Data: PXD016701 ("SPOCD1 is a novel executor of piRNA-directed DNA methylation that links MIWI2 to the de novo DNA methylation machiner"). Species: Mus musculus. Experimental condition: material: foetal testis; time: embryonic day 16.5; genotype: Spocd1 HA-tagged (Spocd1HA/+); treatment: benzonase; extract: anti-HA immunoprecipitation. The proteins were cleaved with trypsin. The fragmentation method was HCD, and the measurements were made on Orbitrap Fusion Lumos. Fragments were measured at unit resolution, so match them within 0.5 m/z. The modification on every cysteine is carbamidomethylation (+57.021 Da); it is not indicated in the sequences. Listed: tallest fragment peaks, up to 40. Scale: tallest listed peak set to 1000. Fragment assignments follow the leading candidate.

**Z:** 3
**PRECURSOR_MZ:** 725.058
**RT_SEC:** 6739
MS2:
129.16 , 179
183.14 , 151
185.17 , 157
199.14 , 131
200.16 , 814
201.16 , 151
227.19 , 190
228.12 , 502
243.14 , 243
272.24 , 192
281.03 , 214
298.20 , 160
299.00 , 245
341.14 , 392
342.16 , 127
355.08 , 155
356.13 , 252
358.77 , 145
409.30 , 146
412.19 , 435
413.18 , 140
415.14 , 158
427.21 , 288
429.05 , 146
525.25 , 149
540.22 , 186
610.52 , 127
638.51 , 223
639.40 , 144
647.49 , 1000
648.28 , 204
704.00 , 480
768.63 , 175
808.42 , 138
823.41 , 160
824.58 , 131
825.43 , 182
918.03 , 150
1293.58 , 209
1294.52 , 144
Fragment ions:
200.16	a2
228.12	b2
272.24	y2
341.14	b3
409.30	y3
412.19	b4
413.18	b4 iso1
525.25	b5
638.51	b6
647.49	y12^2
704.00	y13^2
768.63	y14^2
823.41	y7
1293.58	y12
1294.52	y12 iso1
Ranked matches:
1. NILALIELPSANTVGEEHPR, 99%
PTMs: none; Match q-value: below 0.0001; Protein match: Serine/threonine-protein kinase SMG1 (Smg1, Q8BKX6); Position in protein: 1562-1581; Precursor neutral mass: 2172.152 Da; Stretches of unproven order: N1-I2, P9-T13, V14-E17, P19-R20